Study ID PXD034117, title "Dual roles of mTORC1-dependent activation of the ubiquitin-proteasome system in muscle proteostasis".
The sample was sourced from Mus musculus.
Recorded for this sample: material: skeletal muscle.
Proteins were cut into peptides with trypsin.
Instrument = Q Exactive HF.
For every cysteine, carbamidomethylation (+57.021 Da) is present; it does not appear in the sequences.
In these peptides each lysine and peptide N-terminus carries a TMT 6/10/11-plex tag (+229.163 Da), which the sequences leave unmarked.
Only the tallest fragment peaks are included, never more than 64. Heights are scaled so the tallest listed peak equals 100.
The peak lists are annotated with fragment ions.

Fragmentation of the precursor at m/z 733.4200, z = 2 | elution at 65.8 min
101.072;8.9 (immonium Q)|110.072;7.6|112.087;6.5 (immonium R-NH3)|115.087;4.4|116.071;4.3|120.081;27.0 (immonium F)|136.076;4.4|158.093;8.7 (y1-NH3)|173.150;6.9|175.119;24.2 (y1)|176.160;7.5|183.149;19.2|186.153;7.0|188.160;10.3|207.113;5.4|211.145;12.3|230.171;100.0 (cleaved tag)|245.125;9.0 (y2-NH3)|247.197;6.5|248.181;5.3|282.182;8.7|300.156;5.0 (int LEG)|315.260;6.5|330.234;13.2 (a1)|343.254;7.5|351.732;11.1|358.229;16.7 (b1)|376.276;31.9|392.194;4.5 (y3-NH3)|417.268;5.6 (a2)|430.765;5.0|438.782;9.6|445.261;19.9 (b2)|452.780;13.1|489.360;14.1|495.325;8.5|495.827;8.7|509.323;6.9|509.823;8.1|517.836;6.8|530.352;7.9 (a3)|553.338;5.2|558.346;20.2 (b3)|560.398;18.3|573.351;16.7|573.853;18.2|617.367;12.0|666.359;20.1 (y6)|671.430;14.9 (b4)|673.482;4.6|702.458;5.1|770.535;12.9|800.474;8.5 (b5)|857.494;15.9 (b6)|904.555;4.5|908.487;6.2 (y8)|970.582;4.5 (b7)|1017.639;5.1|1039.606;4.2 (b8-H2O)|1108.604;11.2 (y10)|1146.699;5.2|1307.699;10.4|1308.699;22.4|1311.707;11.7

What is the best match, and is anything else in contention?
{"QSILEGLSFSR": 0.99}
Further peaks fit a co-eluting peptide: KDTTLQPLAPIALK/3 at m/z 732.81, with 376.276 -> y1, 489.360 -> y2, 560.398 -> y3, 673.482 -> y4, 702.458 -> b2, 770.535 -> y5, 904.555 -> b4, 1017.639 -> b5